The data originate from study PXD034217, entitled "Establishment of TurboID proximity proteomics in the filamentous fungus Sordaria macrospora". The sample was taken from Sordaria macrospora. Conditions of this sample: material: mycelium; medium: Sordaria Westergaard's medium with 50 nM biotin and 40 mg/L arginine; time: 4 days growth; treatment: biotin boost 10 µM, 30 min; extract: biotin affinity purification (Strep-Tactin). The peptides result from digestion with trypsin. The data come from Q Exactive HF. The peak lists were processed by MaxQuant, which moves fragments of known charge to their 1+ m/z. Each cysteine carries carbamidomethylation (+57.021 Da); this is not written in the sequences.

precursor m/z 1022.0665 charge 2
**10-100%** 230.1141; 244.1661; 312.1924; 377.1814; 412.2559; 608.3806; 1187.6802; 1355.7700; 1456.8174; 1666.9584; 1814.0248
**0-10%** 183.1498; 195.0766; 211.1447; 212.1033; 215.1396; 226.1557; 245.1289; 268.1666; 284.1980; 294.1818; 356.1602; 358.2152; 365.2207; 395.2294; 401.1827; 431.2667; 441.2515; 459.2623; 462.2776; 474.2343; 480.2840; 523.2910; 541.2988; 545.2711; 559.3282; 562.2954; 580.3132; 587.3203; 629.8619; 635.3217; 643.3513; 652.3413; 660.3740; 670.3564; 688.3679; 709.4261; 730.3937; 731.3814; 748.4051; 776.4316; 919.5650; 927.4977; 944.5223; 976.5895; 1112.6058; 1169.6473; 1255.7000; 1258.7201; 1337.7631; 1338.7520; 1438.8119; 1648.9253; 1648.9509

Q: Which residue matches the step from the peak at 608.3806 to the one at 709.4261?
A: Spacing 101.0455 -> threonine (T), residue mass 101.0477.

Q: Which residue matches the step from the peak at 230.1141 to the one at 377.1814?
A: gap=147.0673; residue=phenylalanine (F); residue mass=147.0684

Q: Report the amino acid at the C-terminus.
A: Lysine [K].

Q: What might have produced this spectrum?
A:
1) TQFPLTPAPNGPLTPVPAPK	0.99

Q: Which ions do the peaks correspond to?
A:
y2 +PK	244.1661
y4 +PA	412.2559
y6 +PV	608.3806
y7 +T	709.4261
y9 +PL	919.5650
y10 +G	976.5895
y12 +PN	1187.6802
y13 +A	1258.7201
y13^2+	629.8619
y14 +P	1355.7700
y15 +T	1456.8174
y17 +PL	1666.9584
y18 +F	1814.0248
b2 +TQ	230.1141
b3 +F	377.1814
b4 +P	474.2343
b5 +L	587.3203
b6 +T	688.3679
y2-H2O	226.1557
y4-NH3	395.2294
y10-NH3^2+	480.2840
y14-H2O	1337.7631
y14-NH3	1338.7520
y15-H2O	1438.8119
y17-H2O	1648.9509
b2-H2O	212.1033
b6-H2O	670.3564
a5	559.3282
a6	660.3740
int. PL-CO	183.1498
int. PL	211.1447
int. LT	215.1396
int. FP	245.1289
int. GPL	268.1666
int. PVP	294.1818
int. PLT	312.1924
int. FPL	358.2152
int. PVPA	365.2207
int. FPLT	459.2623
int. PNGPLT	580.3132

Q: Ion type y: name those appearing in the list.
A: y2, y4, y6, y7, y9, y10, y12, y13, y14, y15, y17 and y18.